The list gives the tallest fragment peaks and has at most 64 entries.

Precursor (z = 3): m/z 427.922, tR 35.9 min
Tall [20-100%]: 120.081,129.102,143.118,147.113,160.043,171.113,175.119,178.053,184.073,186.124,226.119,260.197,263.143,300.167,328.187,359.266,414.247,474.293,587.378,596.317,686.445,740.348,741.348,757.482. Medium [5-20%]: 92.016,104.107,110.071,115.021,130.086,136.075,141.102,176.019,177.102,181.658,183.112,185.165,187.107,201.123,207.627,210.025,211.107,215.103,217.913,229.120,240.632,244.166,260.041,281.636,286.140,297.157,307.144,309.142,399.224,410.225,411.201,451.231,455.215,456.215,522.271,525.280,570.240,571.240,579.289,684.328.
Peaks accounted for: [(147.113, "y1+"), (260.197, "y2+"), (359.266, "y3+"), (474.293, "y4+"), (587.378, "y5+"), (686.445, "y6+"), (757.482, "y7+"), (186.124, "b1+"), (300.167, "b2+"), (525.280, "b4+"), (263.143, "b4++"), (596.317, "b5+"), (129.102, "y1-H2O+"), (130.086, "y1-NH3+"), (579.289, "b5-NH3+"), (297.157, "internal PQA"), (328.187, "internal VLD"), (399.224, "internal AVLD"), (411.201, "internal NPQA")]
Hits:
- (cam)-KNPQAVLDVLK, 0.80
- K(cam)NPQAVLDVLK, 0.10
Observed mass: 1280.744 Da

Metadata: Material from Mus musculus was analysed. Recorded for this sample: material: keratinocytes; genotype: Cre-inducible TurboID-MAP3K1 transgenic. Protease: trypsin. Note that the data were acquired on Orbitrap Eclipse with HCD fragmentation.